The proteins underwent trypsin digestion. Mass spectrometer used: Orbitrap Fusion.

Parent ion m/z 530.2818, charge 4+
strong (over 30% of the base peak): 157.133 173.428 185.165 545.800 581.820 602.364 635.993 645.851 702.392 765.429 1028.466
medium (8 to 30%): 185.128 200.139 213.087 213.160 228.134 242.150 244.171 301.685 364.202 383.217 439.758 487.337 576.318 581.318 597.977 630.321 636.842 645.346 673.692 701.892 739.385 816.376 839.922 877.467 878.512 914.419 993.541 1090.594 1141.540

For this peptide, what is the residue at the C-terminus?
The residue is arginine (R).

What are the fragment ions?
* 487.337 = y4
* 244.171 = y4²⁺
* 602.364 = y5
* 301.685 = y5²⁺
* 765.429 = y6
* 383.217 = y6²⁺
* 878.512 = y7
* 439.758 = y7²⁺
* 993.541 = y8
* 1090.594 = y9
* 545.800 = y9²⁺
* 364.202 = y9³⁺
* 839.922 = y14²⁺
* 597.977 = y15³⁺
* 635.993 = y16³⁺
* 673.692 = y17³⁺
* 213.160 = b2
* 200.139 = y3-NH3²⁺
* 185.165 = a2
* 157.133 = internal-AI-CO
* 185.128 = internal-AI
* 213.087 = internal-PD
* 228.134 = internal-IN

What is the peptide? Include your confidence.
- VINLDKESEPDIYN(deam)AIKR - confident

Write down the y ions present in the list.
y4, y5, y6, y7, y8, y9, y14, y15, y16 and y17.

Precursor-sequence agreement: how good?
The calculated m/z equals 530.2824; accordingly, the error equals -1.1 ppm.

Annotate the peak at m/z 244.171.
The ion y4²⁺ gives the peak at m/z 244.171; it corresponds to the last 4 residues (AIKR), charge 2+.

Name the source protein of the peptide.
Phosphoenolpyruvate carboxykinase (ATP) (pckA, C0D045, [Clostridium] asparagiforme), residues 283 to 300.